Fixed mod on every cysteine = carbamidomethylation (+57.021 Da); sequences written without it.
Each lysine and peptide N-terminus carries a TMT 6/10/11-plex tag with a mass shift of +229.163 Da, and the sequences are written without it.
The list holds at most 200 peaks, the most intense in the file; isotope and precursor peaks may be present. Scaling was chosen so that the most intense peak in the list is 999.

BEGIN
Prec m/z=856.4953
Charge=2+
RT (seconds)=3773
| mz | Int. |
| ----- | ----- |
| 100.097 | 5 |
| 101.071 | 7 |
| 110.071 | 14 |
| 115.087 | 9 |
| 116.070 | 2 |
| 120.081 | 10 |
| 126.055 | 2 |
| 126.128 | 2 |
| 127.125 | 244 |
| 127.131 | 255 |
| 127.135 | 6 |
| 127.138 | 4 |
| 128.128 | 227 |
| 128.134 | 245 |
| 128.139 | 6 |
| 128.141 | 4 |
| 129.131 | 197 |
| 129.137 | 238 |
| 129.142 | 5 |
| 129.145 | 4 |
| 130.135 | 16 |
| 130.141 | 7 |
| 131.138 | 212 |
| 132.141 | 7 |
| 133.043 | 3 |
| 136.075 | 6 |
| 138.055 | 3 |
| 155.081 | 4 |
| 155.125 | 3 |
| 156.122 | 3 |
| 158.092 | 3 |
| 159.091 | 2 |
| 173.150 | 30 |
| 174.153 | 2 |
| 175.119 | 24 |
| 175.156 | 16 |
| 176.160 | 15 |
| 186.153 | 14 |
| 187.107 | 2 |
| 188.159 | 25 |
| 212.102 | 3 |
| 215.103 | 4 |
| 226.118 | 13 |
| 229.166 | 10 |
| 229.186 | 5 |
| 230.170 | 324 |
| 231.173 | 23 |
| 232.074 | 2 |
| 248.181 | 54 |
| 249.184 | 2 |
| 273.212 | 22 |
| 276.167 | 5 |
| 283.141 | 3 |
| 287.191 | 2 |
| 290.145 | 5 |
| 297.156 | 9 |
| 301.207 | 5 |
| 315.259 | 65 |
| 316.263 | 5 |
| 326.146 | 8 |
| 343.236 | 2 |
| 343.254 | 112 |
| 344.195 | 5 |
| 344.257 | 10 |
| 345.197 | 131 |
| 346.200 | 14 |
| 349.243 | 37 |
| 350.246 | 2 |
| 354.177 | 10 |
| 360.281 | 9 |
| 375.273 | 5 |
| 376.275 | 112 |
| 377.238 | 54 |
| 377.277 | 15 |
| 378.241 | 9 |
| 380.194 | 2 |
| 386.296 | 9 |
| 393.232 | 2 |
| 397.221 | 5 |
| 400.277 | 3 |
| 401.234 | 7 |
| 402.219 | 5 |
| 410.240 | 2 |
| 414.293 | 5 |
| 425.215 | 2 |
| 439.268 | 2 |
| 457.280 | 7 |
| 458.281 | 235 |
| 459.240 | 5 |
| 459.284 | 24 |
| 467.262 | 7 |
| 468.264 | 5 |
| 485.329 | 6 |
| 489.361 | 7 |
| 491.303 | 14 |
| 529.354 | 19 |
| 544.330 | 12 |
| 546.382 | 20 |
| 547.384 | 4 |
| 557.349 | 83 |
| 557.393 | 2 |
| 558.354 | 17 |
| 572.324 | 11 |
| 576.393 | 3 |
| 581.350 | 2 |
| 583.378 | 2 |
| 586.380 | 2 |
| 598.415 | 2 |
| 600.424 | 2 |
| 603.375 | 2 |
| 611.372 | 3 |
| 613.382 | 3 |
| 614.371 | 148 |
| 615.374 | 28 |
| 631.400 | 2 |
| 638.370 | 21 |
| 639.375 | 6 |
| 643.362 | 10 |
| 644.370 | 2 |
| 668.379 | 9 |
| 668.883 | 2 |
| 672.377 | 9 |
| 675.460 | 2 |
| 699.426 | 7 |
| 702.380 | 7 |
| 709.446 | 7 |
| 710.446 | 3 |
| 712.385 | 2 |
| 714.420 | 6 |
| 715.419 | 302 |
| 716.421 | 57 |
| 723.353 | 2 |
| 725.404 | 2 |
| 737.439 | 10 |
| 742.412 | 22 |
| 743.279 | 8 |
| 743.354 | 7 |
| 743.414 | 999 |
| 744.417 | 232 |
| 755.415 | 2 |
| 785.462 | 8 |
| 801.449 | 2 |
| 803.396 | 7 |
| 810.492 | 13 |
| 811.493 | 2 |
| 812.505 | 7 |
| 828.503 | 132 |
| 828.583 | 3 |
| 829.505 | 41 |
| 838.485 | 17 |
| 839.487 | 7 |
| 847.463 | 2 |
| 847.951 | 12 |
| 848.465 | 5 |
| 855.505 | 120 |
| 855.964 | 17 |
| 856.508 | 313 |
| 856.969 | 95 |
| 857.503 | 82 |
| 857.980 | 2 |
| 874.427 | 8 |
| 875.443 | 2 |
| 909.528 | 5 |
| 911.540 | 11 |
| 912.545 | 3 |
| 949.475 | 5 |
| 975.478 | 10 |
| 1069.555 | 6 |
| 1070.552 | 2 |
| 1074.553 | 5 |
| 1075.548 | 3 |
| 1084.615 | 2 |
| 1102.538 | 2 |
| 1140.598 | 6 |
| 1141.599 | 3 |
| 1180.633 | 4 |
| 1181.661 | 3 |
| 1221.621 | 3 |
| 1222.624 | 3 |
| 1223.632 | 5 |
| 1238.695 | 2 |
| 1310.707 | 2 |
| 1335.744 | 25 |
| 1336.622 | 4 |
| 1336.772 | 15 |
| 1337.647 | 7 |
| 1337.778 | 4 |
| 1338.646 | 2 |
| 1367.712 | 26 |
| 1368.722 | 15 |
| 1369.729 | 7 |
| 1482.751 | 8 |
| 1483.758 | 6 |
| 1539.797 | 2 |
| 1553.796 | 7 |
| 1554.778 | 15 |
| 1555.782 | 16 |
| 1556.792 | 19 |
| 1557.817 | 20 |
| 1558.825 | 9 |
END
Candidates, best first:
1) FPGGNVTTYGLK, probability 90%
Modified residues: only the fixed ones
Mass error: +2.9 ppm
Matched intensity: 36%
Bonds covered: 9 of 11
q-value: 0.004
Neutral mass: 1710.976 Da
Residues the ladder does not order: G3-N5
Explained peaks:
376.28  y1
489.36  y2
546.38  y3
709.45  y4
810.49  y5
911.54  y6
1238.70  y10
1335.74  y11
668.38  y11(2+)
377.24  b1
702.38  b5
801.45  b6
1223.63  b10
529.35  y3-17
349.24  a1
120.08  imm(F)
136.08  imm(Y)
230.17  cleaved tag
126.13  reporter
127.13  reporter
127.13  reporter
127.14  reporter
127.14  reporter
128.13  reporter
128.13  reporter
128.14  reporter
128.14  reporter
129.13  reporter
129.14  reporter
129.14  reporter
129.15  reporter
130.14  reporter
130.14  reporter
131.14  reporter
132.14  reporter 13C
231.17  cleaved tag 13C
350.25  a1 13C
377.28  y1 13C
378.24  b1 13C
547.38  y3 13C
668.88  y11(2+) 13C
710.45  y4 13C
811.49  y5 13C
912.55  y6 13C

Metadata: Proteolysis: trypsin. Note that the data were acquired on Q Exactive with HCD fragmentation.